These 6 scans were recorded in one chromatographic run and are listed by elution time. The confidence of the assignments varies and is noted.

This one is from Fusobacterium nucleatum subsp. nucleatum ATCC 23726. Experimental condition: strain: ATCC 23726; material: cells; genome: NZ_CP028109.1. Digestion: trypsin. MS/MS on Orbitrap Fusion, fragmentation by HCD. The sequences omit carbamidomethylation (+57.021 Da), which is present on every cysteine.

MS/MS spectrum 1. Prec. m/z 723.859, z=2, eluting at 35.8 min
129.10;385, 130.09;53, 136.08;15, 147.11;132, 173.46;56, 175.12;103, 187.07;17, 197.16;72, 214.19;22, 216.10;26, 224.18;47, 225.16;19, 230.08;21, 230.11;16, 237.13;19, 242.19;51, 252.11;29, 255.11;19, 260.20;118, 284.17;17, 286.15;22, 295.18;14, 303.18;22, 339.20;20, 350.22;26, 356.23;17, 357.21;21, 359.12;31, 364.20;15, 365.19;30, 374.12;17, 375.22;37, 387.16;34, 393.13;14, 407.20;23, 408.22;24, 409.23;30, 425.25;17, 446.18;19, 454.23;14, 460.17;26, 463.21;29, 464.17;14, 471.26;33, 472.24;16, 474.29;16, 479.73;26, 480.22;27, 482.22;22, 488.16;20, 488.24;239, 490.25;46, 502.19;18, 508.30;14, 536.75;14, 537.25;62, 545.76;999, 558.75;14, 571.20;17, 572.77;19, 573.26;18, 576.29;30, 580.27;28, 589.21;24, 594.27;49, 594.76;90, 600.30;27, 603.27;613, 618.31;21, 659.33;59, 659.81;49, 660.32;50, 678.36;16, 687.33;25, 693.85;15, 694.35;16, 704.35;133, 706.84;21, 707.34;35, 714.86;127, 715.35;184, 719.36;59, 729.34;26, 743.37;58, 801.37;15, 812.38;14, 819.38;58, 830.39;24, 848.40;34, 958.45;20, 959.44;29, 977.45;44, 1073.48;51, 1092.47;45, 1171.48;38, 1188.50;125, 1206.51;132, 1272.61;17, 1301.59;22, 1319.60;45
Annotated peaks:
| m/z | ion |
|---|---|
| 545.76 | y8++ |
| 603.27 | y9++ |
| 488.24 | y7++ |
| 715.35 | precursor-NH3++ |
| 704.35 | y5 |
| 714.86 | precursor-H2O++ |
| 1188.50 | y9-NH3 |
| 175.12 | y1 |
| 594.76 | y9-NH3++ |
| 537.25 | y8-NH3++ |
| 819.38 | y6 |
| 743.37 | b6 |
| 242.19 | b2 |
| 1073.48 | y8-NH3 |
| 659.81 | y10++ |
| 594.27 | y9-H2O++ |
| 224.18 | b2-H2O |
| 387.16 | int(N(+0.98)DR) |
| 576.29 | y4 |
| 463.21 | y3 |
| 479.73 | y7-NH3++ |
| 687.33 | y5-NH3 |
| 1301.59 | y10-NH3 |
| 286.15 | y2-NH3 |
| 214.19 | a2 |
| 303.18 | y2 |
| 357.21 | b3 |
| 339.20 | b3-H2O |
| 958.45 | y7-NH3 |
| 446.18 | y3-NH3 |
| 225.16 | b2-NH3 |
| 502.19 | int(N(+0.98)DRD) |
| 1272.61 | b10 |
| 472.24 | b4 |
| 801.37 | y6-H2O |
| 536.75 | y8-H2O++ |
| 454.23 | b4-H2O |
Peptide: KLN(+0.98)DRDQLCQR
Estimated confidence: high
Could also be: -
Mods: deamidation on N3 | Molecular formula: C57H99N21O21S | Precursor neutral mass: 1445.703 Da | Order not fixed by the main ion series: none

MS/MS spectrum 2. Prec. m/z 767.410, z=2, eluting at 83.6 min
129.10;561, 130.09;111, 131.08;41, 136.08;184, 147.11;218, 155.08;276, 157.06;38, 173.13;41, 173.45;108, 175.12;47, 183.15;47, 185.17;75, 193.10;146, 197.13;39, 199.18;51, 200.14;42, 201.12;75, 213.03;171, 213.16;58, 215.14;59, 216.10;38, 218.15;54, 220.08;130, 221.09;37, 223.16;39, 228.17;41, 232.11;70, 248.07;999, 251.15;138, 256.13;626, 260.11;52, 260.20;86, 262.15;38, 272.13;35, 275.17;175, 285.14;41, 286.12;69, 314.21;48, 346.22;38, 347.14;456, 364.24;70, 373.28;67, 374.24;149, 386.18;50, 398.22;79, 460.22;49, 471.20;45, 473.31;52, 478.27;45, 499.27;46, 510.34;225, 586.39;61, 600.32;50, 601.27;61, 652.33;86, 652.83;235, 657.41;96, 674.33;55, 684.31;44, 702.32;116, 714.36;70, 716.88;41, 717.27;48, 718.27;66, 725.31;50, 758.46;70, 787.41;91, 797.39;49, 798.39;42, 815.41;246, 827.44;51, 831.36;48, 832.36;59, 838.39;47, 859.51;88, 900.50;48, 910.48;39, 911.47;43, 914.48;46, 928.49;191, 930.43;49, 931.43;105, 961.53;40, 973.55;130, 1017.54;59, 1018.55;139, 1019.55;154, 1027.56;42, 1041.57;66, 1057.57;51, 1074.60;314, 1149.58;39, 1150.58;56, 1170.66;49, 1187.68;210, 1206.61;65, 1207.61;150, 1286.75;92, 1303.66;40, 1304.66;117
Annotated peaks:
| m/z | ion |
|---|---|
| 248.07 | b2 |
| 129.10 | y1-H2O |
| 347.14 | b3 |
| 1074.60 | y9 |
| 510.34 | y4 |
| 147.11 | y1 |
| 1187.68 | y10 |
| 973.55 | y8 |
| 220.08 | a2 |
| 130.09 | y1-NH3 |
| 657.41 | y5 |
| 1286.75 | y11 |
| 859.51 | y7 |
| 260.20 | y2 |
| 398.22 | int(FHL) |
| 364.24 | int(HLI) |
| 758.46 | y6 |
| 373.28 | y3 |
| 1057.57 | y9-NH3 |
| 386.18 | int(TFH) |
| 460.22 | b4 |
| 1170.66 | y10-NH3 |
| 314.21 | int(VLT) |
| 499.27 | int(TFHL) |
Peptide: SCVLTNTTFHLIK
Estimated confidence: very high
Could also be: -
Mods: only the fixed ones | Molecular formula: C68H112N18O20S | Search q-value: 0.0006 | Precursor neutral mass: 1532.805 Da | Order not fixed by the main ion series: S1-C2

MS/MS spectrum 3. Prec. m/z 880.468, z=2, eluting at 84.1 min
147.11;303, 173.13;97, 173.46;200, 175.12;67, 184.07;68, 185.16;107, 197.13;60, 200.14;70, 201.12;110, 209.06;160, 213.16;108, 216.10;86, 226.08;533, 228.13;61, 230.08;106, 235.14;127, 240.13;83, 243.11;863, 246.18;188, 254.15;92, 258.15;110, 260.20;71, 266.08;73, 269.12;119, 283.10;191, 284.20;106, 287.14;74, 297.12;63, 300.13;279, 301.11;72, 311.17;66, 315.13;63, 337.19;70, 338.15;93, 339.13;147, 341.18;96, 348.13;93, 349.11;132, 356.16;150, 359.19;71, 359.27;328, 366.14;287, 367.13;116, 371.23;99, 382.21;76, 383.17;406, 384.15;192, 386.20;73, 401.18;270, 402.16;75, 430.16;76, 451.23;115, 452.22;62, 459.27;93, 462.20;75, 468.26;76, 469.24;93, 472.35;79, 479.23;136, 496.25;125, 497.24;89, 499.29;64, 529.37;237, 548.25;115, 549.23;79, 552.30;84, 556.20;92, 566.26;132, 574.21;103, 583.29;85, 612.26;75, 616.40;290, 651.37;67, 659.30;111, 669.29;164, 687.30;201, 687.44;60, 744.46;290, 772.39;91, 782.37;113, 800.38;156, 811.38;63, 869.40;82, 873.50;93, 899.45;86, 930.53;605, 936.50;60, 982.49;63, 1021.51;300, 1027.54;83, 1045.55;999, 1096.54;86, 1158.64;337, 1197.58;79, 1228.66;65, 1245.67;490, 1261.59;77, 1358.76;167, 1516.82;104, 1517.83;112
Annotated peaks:
| m/z | ion |
|---|---|
| 1045.55 | y11 |
| 243.11 | b2 |
| 930.53 | y10 |
| 226.08 | b2-NH3 |
| 1245.67 | y13 |
| 383.17 | b4-H2O |
| 1158.64 | y12 |
| 359.27 | y3 |
| 147.11 | y1 |
| 616.40 | y6 |
| 744.46 | y8 |
| 300.13 | b3 |
| 401.18 | b4 |
| 529.37 | y5 |
| 384.15 | b4-NH3 |
| 283.10 | b3-NH3 |
| 246.18 | y2 |
| 1358.76 | y14 |
| 496.25 | b5-H2O |
| 269.12 | int(QGT-H2O) |
| 1517.83 | y16 iso1 |
| 258.15 | int(SGI) |
| 201.12 | int(LS) |
| 213.16 | int(LV) |
| 185.16 | int(LV-CO) |
| 284.20 | int(GIL) |
| 1516.82 | y16 |
| 371.23 | int(SGIL) |
| 173.13 | int(LS-CO) |
| 873.50 | y9 |
| 497.24 | b5-NH3 |
| 216.10 | int(GAS) |
| 583.29 | b6-H2O |
| 240.13 | int(SGI-H2O) |
| 1027.54 | y11-H2O |
| 869.40 | b9-NH3 |
| 472.35 | y4 |
| 287.14 | int(QGT) |
| 359.19 | int(GTLS) |
| 315.13 | int(GEGA) |
| 687.44 | y7 |
Peptide: NQGTLSLN(+0.98)GEGASGILVK isolated at M+1
Estimated confidence: high
Could also be: -
Mods: deamidation on N8 | Molecular formula: C74H127N21O28 | Precursor neutral mass: 1758.921 Da (M+1 peak) | Order not fixed by the main ion series: N1-Q2

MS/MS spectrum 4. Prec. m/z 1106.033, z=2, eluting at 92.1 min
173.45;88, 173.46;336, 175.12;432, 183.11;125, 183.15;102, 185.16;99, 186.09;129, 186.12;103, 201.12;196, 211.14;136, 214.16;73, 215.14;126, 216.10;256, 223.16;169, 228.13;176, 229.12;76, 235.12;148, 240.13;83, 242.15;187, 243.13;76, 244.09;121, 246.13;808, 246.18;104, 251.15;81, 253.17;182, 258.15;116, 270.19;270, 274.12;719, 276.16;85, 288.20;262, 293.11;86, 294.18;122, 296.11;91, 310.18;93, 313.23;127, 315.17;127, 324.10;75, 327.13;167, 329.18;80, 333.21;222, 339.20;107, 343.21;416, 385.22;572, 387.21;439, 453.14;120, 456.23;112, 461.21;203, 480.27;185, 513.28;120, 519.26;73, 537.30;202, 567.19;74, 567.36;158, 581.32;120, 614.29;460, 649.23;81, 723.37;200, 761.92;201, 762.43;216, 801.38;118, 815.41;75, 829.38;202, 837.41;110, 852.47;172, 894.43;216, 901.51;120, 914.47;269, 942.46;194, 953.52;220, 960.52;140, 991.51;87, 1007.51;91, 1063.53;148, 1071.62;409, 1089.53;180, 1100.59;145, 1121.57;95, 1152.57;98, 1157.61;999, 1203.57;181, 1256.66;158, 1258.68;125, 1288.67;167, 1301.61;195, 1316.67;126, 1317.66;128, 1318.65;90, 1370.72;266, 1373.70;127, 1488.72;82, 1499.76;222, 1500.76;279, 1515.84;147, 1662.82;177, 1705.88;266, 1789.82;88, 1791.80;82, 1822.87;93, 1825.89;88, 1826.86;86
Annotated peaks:
| m/z | ion |
|---|---|
| 385.22 | b3 |
| 614.29 | b6 |
| 270.19 | b2 |
| 914.47 | a9 |
| 333.21 | y3 |
| 894.43 | y9 |
| 537.30 | y5 |
| 829.38 | b8 |
| 723.37 | y7 |
| 942.46 | b9 |
| 253.17 | b2-NH3 |
| 1203.57 | b11 |
| 1089.53 | b10 |
| 1288.67 | a12 |
| 1317.66 | b12 iso1 |
| 1373.70 | b13 |
| 1316.67 | b12 |
| 244.09 | int(GEG) |
| 801.38 | a8 |
| 837.41 | y8 |
| 246.18 | y2 |
| 1121.57 | y11 |
| 1007.51 | y10 |
| 1825.89 | y18 |
| 329.18 | int(SQI) |
Peptide: LRDGGDSQIFNLGNGEGFSVK isolated at M+1
Estimated confidence: high
Could also be: -
Mods: none | Molecular formula: C95H148N28O33 | Precursor neutral mass: 2210.051 Da (M+1 peak) | Order not fixed by the main ion series: L1-R2, G4-D6, S7-Q8, G15-E16, G17-F18, V20-K21

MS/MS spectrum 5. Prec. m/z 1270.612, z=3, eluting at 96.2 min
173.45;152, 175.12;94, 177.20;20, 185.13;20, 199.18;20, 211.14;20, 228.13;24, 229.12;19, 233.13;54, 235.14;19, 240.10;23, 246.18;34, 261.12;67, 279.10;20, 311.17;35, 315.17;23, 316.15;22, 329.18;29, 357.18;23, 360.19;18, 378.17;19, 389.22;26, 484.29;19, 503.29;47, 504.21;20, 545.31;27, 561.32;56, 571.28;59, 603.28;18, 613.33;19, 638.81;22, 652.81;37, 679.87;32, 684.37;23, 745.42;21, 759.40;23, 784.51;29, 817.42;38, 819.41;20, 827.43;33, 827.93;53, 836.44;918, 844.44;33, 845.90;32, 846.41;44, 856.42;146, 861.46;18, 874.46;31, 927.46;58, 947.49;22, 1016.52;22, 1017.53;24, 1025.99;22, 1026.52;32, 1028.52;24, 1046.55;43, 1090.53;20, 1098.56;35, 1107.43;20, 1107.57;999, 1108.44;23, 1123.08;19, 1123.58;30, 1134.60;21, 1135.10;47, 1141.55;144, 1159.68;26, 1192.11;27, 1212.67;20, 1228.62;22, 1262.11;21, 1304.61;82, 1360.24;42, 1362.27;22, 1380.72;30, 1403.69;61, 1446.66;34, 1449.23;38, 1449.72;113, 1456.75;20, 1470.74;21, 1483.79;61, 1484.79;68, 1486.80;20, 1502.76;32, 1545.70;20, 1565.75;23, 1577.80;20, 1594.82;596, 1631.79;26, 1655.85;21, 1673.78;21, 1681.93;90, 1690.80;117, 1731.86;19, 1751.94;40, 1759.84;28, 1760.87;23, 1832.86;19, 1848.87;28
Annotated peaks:
| m/z | ion |
|---|---|
| 856.42 | b8 |
| 1141.55 | b11 |
| 1690.80 | y15 |
| 1304.61 | b12 |
| 1403.69 | b13 |
| 571.28 | b11++ |
| 927.46 | b9 |
| 846.41 | y15++ iso1 |
| 1046.55 | y9 |
| 652.81 | b12++ |
| 246.18 | y2 |
| 845.90 | y15++ |
| 1026.52 | b10 |
| 1502.76 | b14 |
| 1759.84 | b16 |
| 1631.79 | b15 |
| 684.37 | b6 |
| 1673.78 | y15-NH3 |
| 1731.86 | a16 |
| 613.33 | b5 |
| 484.29 | b4 |
Peptide: VIRDEAGDAVDYVVEQPYVPFGNNDDRTDELAVK isolated at M+1
Estimated confidence: low
Could also be: -
Precursor neutral mass: 3808.814 Da (M+1 peak)

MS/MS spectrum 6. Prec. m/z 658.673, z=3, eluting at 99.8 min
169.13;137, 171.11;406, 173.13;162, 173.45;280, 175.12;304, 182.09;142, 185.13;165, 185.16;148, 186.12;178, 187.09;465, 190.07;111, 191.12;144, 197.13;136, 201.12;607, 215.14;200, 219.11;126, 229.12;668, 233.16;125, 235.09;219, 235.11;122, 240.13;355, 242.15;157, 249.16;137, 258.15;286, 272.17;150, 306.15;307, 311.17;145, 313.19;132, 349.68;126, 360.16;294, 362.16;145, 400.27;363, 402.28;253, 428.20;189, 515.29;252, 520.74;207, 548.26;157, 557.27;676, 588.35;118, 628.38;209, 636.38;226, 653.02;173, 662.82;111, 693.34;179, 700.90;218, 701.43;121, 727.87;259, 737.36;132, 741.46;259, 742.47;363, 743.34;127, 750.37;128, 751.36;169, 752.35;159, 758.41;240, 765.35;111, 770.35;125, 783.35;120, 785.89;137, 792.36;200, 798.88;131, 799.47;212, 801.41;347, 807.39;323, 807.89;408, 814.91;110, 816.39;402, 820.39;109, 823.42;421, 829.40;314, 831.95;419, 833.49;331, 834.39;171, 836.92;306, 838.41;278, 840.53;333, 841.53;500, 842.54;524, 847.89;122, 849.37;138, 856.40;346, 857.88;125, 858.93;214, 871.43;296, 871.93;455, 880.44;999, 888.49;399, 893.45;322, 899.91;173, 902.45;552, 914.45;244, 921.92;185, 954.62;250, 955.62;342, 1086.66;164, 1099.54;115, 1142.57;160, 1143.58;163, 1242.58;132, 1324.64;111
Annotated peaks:
| m/z | ion |
|---|---|
| 902.45 | y17++ |
| 823.42 | y15++ |
| 171.11 | b2 |
| 240.13 | b3-H2O |
| 833.49 | y8 |
| 893.45 | y17-H2O++ |
| 258.15 | b3 |
| 914.45 | b18++ |
| 858.93 | y16++ |
| 693.34 | y13++ |
| 311.17 | b4-H2O |
| 814.91 | y15-NH3++ |
Peptide: GISAFIVEANTPGFSIGKK plus a calcium ion in place of two protons (+37.947 Da), site not determined
Estimated confidence: low
Could also be: -
Precursor neutral mass: 1972.997 Da